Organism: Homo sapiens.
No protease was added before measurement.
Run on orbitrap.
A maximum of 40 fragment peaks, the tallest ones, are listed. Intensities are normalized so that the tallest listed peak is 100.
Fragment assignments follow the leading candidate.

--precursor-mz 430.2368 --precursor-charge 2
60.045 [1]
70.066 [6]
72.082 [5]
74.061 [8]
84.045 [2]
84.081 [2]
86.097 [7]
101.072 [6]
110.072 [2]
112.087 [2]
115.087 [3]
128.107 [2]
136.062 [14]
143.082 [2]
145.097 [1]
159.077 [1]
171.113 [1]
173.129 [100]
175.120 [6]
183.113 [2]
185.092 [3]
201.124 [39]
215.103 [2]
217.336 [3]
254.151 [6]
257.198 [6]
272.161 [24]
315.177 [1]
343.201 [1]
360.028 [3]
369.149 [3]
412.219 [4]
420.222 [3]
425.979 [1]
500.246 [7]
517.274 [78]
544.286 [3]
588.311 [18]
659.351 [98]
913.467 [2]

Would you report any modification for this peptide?
No reportable modification.

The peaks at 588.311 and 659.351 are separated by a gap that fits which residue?
gap=71.040; residue=alanine (A); residue mass=71.037

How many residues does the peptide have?
A total of 9 residues.

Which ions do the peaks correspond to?
175.12 is y1 +R, 420.22 is y4 +GST, 517.27 is y5 +P, 588.31 is y6 +A, 659.35 is y7 +A, 201.12 is b2 +TV, 272.16 is b3 +A, 343.20 is b4 +A, 500.25 is y5-NH3, 183.11 is b2-H2O, 254.15 is b3-H2O, 74.06 is a1, 173.13 is a2, 115.09 is internal AA-CO, 143.08 is internal AA, 171.11 is internal VA, 60.05 is immonium S, 70.07 is immonium P, 72.08 is immonium V, 112.09 is immonium R-NH3

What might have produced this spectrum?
{"TVAAPGSTR": "99%"}